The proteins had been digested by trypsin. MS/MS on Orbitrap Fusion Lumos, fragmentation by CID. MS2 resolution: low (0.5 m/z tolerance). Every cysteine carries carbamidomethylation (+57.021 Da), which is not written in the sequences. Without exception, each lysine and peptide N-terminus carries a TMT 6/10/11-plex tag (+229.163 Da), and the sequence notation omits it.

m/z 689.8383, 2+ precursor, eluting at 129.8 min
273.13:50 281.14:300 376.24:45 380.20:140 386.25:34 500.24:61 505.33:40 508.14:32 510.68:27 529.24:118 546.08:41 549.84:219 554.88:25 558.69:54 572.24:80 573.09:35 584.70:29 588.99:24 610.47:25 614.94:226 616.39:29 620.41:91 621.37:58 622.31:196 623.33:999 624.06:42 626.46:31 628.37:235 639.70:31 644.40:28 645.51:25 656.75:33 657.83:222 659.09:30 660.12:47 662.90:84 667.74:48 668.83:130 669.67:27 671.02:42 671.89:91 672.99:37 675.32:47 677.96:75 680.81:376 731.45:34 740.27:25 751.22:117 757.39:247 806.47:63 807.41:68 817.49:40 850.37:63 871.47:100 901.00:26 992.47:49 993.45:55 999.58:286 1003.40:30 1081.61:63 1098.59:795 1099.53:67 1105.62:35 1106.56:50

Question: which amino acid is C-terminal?
The residue is aspartate (D).

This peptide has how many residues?
10 amino acid residues.

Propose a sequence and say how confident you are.
ADIVENQVM[+15.9949]D
Confidence: confident

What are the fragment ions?
1098.59 (b8) | 680.81 (precursor-H2O^2) | 281.14 (y2) | 999.58 (b7) | 757.39 (b5) | 628.37 (b4) | 622.31 (y5) | 380.20 (y3) | 529.24 (b3) | 751.22 (y6) | 871.47 (b6) | 1099.53 (b8 M+1) | 850.37 (y7) | 1081.61 (b8-NH3) | 273.13 (a1) | 508.14 (y4) | 610.47 (b4-H2O)